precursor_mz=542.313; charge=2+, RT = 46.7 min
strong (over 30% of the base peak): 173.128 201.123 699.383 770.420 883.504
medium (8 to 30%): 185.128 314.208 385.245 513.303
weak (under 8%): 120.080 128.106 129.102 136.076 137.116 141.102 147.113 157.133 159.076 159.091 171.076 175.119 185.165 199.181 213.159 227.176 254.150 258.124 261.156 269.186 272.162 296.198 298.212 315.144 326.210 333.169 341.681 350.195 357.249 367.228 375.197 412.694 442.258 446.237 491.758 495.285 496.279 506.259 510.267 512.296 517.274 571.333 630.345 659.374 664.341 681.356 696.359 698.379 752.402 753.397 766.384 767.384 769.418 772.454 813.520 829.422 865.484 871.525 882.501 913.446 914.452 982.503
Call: SLLAWQSLR(+10.01)
Confidence: near certain, 99%
Modifications: a heavy SILAC label on R9
Elemental formula: C43[13C]6H80N10[15N]4O13
Protein match: Plectin (PLEC, Q15149)
Position in protein: 1029-1037
Protein's organism: Homo sapiens
Observed mass: 1082.611 Da
Residues the ladder does not order: S1-L2
Ion assignments:
- Imm-W, 159.091
- a2, 173.128
- y1, 185.128
- LL-CO internal, 199.181
- b2, 201.123
- LL internal, 227.176
- AW internal, 258.124
- b3-H2O, 296.198
- y2, 298.212
- b3, 314.208
- WQ internal, 315.144
- y5-NH3^2, 341.681
- y5^2, 350.195
- a4, 357.249
- b4, 385.245
- y7^2, 442.258
- y4-NH3, 496.279
- y4, 513.303
- b6, 699.383
- y6-H2O, 752.402
- y6-NH3, 753.397
- y6, 770.420
- y7, 883.504

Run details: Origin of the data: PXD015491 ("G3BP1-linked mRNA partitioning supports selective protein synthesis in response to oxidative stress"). Sample source (organism): Homo sapiens. The peptides come from proteins digested with trypsin. Instrument and fragmentation method: Orbitrap Fusion Lumos, HCD.